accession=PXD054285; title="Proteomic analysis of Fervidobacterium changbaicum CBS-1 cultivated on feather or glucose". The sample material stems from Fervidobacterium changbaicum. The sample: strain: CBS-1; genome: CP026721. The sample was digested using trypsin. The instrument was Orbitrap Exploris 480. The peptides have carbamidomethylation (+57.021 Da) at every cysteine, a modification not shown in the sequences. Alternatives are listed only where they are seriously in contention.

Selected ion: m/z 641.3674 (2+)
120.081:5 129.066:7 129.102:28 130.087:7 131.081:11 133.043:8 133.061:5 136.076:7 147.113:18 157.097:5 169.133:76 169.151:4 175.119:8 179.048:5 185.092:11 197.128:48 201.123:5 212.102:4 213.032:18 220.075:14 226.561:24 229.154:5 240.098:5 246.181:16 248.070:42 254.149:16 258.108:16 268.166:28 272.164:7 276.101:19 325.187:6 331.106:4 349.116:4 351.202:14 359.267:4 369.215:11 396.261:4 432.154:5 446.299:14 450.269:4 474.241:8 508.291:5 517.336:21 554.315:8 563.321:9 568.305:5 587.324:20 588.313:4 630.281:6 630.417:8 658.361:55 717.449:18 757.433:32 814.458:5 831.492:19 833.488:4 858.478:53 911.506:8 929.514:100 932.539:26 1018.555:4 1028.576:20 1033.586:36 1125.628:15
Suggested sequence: GVPVATVAINNAR
How sure: 0.99
Also possible: none found
Formula: C55H96N18O17
Precursor error: +0.1 ppm
Bond coverage: 9 of 12
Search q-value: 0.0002
Protein's organism: Fervidobacterium changbaicum
Order not fixed by the main ion series: G1-V2, N10-A12
Explained peaks: y1 = 175.119; y4 = 474.241; y5 = 587.324; y6 = 658.361; y7 = 757.433; y8 = 858.478; y9 = 929.514; y10 = 1028.576; y11 = 1125.628; y11 2+ = 563.321; b2 = 157.097; b3 = 254.149; y9-H2O = 911.506; y11-H2O 2+ = 554.315; a2 = 129.102; int PVA = 268.166; int PVAT = 369.215